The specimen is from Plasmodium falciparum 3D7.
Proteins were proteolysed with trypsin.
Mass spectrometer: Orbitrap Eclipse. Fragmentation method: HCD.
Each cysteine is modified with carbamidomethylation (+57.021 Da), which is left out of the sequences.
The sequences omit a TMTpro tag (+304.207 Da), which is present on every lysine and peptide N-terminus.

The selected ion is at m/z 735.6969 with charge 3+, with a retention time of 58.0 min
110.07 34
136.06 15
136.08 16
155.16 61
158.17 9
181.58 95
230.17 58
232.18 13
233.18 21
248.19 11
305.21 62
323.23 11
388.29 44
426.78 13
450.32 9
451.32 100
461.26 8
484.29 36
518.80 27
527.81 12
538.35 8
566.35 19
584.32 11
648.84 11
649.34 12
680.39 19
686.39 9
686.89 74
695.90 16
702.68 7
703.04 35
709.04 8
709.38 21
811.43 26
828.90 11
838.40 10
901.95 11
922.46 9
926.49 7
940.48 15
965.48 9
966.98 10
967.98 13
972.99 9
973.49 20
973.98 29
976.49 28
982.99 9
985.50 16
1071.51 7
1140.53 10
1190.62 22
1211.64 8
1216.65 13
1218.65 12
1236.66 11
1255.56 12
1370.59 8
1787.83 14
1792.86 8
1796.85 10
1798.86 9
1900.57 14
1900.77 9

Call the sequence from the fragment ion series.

The precursor's neutral mass is 2204.069 Da, given m/z 735.6969 and charge 3+.

The y ladder begins at 19.018 (water plus a proton) and is read from the C-terminus:
y1 451.32: +432.30 = K(+304.21)
y2 566.35: +115.03 = D
y3 680.39: +114.04 = N
y4 811.43: +131.04 = M
y5 940.48: +129.05 = E
y6 1071.51: +131.03 = M
Step from the last y ion to MH+: 1133.57 = unidentified residues

The steps fix <gap 1133.57>MEMNDK, where a mass stands for residues that they leave open.

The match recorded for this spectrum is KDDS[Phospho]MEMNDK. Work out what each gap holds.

Gap 1133.57 -> [TMTpro]-K[TMTpro]DDS[Phospho] (1133.562)
The peptide's calculated mass is 2204.068 Da.

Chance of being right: 99%
Peaks accounted for: {"intact tag": 305.21, "b2(2+)": 426.78, "y1": 451.32, "b3(2+)": 484.29, "b4-98(2+)": 518.80, "y2": 566.35, "b5-98(2+)": 584.32, "b6-98(2+)": 648.84, "b6-98(2+) isotope": 649.34, "y3": 680.39, "precursor-98(3+)": 703.04, "y4": 811.43, "b9-98(2+)": 828.90, "y5-18": 922.46, "y5": 940.48, "y6": 1071.51, "y7-98": 1140.53, "y8-98": 1255.56, "y9-98": 1370.59}